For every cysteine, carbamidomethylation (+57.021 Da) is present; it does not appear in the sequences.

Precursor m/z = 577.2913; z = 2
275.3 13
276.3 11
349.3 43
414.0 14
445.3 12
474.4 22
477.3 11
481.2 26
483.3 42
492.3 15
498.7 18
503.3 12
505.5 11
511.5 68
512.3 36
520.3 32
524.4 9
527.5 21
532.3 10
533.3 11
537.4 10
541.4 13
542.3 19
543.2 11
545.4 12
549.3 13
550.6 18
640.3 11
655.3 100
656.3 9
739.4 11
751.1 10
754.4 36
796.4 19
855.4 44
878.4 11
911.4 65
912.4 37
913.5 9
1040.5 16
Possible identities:
* LGQTVSYEEK | 99%
Mods: none
Formula: C50H80N12O19
Error: +1.5 ppm
Share of listed intensity explained: 28%
Neutral mass: 1152.568 Da
Order not shown by the fragments: S6-E8, E9-K10
Peak annotations:
655.3: y5
855.4: y7
754.4: y6
481.2: b5-H2O
1040.5: y9
492.3: y8²⁺
878.4: b8
656.3: y5 iso1

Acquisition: Source species: Drosophila melanogaster. Sample details: material: whole larvae; genotype: act-Gal4, Gal80ts > UAS-Ihog-RFP; treatment: RFP-Trap pull-down of Ihog-RFP; time: 18 h transgene expression; extract: RFP-Trap immunoprecipitate. Cleavage enzyme: trypsin. Instrument: LTQ Orbitrap Velos (fragmentation by CID). Fragments were measured at unit resolution, so match them within 0.5 m/z.